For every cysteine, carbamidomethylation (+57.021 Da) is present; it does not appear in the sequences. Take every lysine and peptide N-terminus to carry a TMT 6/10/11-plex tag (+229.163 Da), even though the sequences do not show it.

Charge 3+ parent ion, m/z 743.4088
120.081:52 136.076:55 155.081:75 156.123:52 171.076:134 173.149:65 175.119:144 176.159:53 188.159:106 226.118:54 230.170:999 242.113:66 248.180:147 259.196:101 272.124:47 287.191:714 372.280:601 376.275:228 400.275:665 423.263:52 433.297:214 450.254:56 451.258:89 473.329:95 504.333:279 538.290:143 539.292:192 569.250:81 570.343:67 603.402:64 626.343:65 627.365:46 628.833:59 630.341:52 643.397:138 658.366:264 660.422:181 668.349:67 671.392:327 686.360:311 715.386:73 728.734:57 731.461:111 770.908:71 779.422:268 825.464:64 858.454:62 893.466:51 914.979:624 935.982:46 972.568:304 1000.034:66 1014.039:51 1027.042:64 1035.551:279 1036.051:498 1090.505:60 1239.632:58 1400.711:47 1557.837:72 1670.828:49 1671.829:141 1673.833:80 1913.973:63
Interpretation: GLP[+15.9949]GTPGMSGRP[+15.9949]GAAGVAGK [0.40]
Ions assigned:
internal-PG: 155.081
internal-P[+15.9949]G: 171.076
tag ion: 230.170
internal-P[+15.9949]GA: 242.113
a1: 259.196
internal-P[+15.9949]GT: 272.124
b1: 287.191
a2: 372.280
y1: 376.275
b2: 400.275
y2: 433.297
y3: 504.333
b4: 570.343
y4: 603.402
b11^2+: 628.833
y5-NH3: 643.397
y5: 660.422
b5: 671.392
y6: 731.461
y15-NH3^2+: 770.908
y15^2+: 779.422
b7: 825.464
y17^2+: 858.454
y18^2+: 914.979
y9: 972.568
b11-NH3: 1239.632
y15: 1557.837

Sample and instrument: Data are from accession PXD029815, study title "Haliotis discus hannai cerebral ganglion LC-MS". Species sampled: Haliotis discus hannai. Sample details: run type: fraction series; material: cerebral ganglion; time of day: 00:00 (group D) and 12:00 (group L) mixed in TMT set. Proteins were digested with trypsin. Setup: LTQ FT, HCD.